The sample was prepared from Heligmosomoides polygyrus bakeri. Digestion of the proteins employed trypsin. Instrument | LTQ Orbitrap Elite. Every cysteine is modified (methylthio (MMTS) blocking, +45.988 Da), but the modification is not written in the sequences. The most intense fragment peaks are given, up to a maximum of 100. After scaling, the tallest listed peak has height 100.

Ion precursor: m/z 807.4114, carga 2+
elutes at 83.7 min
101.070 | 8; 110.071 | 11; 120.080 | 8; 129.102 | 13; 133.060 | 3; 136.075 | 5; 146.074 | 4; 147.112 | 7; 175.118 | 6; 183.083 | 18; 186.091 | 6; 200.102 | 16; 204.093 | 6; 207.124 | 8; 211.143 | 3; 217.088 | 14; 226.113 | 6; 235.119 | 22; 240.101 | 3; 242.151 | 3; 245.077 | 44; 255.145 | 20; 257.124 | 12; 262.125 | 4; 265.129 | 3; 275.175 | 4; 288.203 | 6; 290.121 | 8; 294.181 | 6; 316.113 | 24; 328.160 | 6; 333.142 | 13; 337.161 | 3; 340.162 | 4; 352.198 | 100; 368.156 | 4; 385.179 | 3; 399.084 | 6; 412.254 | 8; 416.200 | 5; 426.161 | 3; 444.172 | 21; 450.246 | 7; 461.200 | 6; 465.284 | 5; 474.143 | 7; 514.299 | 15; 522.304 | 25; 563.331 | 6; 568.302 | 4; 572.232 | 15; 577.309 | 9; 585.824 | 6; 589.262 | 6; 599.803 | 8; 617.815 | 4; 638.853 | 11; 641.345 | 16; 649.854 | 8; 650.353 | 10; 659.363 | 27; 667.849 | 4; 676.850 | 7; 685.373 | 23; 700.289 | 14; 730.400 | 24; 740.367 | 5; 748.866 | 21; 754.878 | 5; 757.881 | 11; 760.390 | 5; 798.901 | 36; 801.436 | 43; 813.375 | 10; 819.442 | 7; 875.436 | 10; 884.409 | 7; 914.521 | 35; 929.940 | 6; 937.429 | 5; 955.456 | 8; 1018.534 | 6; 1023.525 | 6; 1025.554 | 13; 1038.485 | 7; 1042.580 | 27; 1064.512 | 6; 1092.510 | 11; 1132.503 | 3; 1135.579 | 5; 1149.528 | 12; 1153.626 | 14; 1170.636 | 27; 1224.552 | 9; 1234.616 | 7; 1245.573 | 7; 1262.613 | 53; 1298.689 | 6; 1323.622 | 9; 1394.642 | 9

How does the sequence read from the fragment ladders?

Precursor at m/z 807.4114 and 2+, hence neutral mass 1612.808 Da.

Here is the y series, read from the C-terminus and starting from water plus a proton (19.018):
y2 255.145: +236.127 = a gap, perhaps H + V
y3 352.198: +97.053 = P
y4 465.284: +113.086 = L/I
y5 522.304: +57.020 = G
y6 659.363: +137.059 = H
y7 730.400: +71.037 = A
y8 801.436: +71.036 = A
y9 914.521: +113.085 = L/I
y10 1042.580: +128.059 = Q
y11 1170.636: +128.056 = Q
y12 1298.689: +128.053 = Q
What remains between the final y ion and the whole peptide (MH+)? 315.13 = a gap, perhaps E + W

The b ladder begins at 1.007 (a proton) and is read from the N-terminus:
b2 245.077: +244.070 = a gap, perhaps D + E, or M(+15.99) + P
b3 316.113: +71.036 = A
b4 444.172: +128.059 = Q
b5 572.232: +128.060 = Q
b6 700.289: +128.057 = Q
b7 813.375: +113.086 = L/I
b8 884.409: +71.034 = A
b9 955.456: +71.047 = A
b10 1092.510: +137.054 = H
b11 1149.528: +57.018 = G
b12 1262.613: +113.085 = L/I
Subtract the last b ion from the whole peptide (MH+, less water): 333.19 = an open gap

Together the steps give {244.070}AQQQLAAHGLP{236.127}, with each open stretch written as its mass. Read L as L or I.

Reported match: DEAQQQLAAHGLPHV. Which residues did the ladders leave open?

Gap 244.070 -> DE (244.070)
Gap 236.127 -> HV (236.127)
Whole peptide: calculated 1612.796 Da, measured 1612.808.

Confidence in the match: 0.90
Assigned peaks: 255.15 y2, 352.20 y3, 465.28 y4, 522.30 y5, 659.36 y6, 730.40 y7, 801.44 y8, 914.52 y9, 1042.58 y10, 1170.64 y11, 585.82 y11^2+, 1298.69 y12, 649.85 y12^2+, 685.37 y13^2+, 245.08 b2, 316.11 b3, 444.17 b4, 572.23 b5, 700.29 b6, 813.38 b7, 884.41 b8, 955.46 b9, 1092.51 b10, 1149.53 b11, 1262.61 b12, 748.87 b14^2+, 1025.55 y10-NH3, 577.31 y11-NH3^2+, 641.35 y12-NH3^2+, 676.85 y13-NH3^2+, 426.16 b4-H2O, 937.43 b9-H2O, 1132.50 b11-NH3, 1064.51 a10, 1234.62 a12, 798.90 precursor-NH3^2+, 200.10 internal AQ, 207.12 internal PH-CO, 211.14 internal LP, 235.12 internal PH, 242.15 internal QL, 257.12 internal QQ, 328.16 internal AQQ, 337.16 internal AAHG, 101.07 immonium Q, 110.07 immonium H, 650.35 y12^2+ isotope